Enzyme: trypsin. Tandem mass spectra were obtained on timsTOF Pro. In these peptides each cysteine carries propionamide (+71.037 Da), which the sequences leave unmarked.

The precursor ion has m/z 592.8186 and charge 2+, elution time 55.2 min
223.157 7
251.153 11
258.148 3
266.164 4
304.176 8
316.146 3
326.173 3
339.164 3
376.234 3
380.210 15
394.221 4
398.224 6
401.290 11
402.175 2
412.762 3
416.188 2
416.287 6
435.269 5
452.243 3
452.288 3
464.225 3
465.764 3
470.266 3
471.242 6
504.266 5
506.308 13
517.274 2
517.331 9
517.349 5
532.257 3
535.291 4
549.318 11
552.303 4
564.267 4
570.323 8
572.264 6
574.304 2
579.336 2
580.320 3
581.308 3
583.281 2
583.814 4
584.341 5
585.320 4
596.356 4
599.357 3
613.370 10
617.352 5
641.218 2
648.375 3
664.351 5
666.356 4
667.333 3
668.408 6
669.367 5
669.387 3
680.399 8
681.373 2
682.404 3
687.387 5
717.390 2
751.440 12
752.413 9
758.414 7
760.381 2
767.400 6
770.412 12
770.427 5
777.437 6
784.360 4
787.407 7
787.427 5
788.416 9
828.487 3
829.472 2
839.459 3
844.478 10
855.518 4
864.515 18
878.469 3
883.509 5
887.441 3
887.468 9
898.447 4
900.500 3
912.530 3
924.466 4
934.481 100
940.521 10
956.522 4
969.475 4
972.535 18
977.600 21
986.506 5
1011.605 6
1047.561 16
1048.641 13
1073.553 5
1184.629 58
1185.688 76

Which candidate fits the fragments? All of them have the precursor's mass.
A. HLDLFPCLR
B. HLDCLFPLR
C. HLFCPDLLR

Option C: HLFCPDLLR.

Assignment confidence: 0.99
Peak annotations: 223.16: a2, 251.15: b2, 326.17: internal PDL, 380.21: b3-H2O, 398.22: b3, 401.29: y3, 572.26: b4, 583.81: parent-H2O++, 613.37: y5, 784.36: b6, 787.41: y6, 934.48: y7, 1047.56: y8, 1184.63: parent